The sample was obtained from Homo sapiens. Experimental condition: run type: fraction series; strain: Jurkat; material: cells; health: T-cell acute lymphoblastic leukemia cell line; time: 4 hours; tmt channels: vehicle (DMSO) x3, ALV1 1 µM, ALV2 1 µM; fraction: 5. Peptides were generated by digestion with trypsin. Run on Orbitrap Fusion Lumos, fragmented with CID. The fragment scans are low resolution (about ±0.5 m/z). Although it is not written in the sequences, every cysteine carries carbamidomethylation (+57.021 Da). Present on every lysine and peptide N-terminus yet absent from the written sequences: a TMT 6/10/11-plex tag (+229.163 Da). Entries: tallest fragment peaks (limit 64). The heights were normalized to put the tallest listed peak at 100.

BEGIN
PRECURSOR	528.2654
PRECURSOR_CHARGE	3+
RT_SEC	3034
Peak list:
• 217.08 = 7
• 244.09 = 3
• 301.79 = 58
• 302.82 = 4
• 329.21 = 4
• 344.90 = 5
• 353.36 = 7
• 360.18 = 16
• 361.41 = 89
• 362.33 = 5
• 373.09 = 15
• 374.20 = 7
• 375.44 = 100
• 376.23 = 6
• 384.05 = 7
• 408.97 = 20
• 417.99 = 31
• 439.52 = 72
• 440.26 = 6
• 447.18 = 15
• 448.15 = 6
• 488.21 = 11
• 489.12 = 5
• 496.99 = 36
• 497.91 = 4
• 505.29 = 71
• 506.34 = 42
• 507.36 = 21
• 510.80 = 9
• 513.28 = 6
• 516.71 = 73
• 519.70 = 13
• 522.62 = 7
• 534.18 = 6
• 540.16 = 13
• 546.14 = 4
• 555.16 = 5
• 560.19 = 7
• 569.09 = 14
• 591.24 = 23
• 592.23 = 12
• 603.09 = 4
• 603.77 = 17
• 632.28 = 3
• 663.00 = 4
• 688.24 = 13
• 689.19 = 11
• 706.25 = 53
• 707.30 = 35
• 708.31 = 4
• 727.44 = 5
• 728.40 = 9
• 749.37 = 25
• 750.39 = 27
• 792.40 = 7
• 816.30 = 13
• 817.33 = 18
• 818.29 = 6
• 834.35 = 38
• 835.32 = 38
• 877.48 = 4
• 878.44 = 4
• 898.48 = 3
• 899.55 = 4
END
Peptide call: FQPFQDGSSGQR
Confidence: 99%
Calculated mass: 1581.7739 Da | Intensity explained: 39% | Backbone bonds with an ion: 9 of 11 | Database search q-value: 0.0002 | Taxon: Homo sapiens
Marked peaks: 301.79 b_3++, 360.18 y_3, 417.99 y_8++, 447.18 y_4, 448.15 y_4 isotope, 496.99 b_6++, 505.29 b_2, 534.18 y_5, 540.16 y_10++, 569.09 b_8++, 591.24 y_6, 603.77 y_11++, 688.24 y_7-H2O, 706.25 y_7, 749.37 b_4, 816.30 y_8-H2O, 817.33 y_8-NH3, 818.29 y_8-NH3 isotope, 834.35 y_8, 877.48 b_5